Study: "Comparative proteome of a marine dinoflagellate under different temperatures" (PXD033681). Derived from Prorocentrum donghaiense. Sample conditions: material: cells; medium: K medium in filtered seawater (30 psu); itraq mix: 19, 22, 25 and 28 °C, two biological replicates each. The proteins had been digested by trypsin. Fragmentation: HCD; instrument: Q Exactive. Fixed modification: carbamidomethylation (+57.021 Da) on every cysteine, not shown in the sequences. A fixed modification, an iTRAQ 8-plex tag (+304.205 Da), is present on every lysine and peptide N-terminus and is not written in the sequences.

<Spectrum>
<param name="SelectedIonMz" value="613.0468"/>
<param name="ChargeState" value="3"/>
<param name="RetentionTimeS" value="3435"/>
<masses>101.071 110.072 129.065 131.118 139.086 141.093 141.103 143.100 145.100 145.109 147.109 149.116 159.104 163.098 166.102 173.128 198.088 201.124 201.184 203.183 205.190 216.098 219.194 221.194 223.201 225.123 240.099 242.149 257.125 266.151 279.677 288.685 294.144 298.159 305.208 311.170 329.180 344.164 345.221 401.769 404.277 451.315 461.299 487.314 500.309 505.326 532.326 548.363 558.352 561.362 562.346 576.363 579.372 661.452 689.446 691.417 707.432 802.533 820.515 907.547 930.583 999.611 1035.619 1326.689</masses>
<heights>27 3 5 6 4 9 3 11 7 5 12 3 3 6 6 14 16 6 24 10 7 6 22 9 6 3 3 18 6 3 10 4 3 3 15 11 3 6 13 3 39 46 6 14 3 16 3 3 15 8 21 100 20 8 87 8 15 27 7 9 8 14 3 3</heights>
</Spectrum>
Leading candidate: VTAILQSLQQK
Match probability: 0.99
Mods: only the fixed ones | Calculated monoisotopic mass: 1836.1294 Da | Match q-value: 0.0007 | Neutral mass: 1836.119 Da | Order not fixed by the main ion series: none
Assigned peaks: 576.363 [b3], 689.446 [b4], 451.315 [y1], 404.277 [b1], 802.533 [b5], 101.071 [Q immonium], 562.346 [y2-NH3], 579.372 [y2], 242.149 [int(LQ)], 198.088 [int(QS-H2O)], 505.326 [b2], 305.208 [tag ion], 558.352 [b3-H2O], 707.432 [y3], 999.611 [b7-H2O], 487.314 [b2-H2O], 173.128 [int(SL-CO)], 311.170 [int(LQS-H2O)], 907.547 [y5], 561.362 [y2-H2O], 930.583 [b6], 661.452 [a4], 820.515 [y4], 216.098 [int(QS)], 201.124 [int(SL)], 257.125 [int(QQ)], 329.180 [int(LQS)], 548.363 [a3]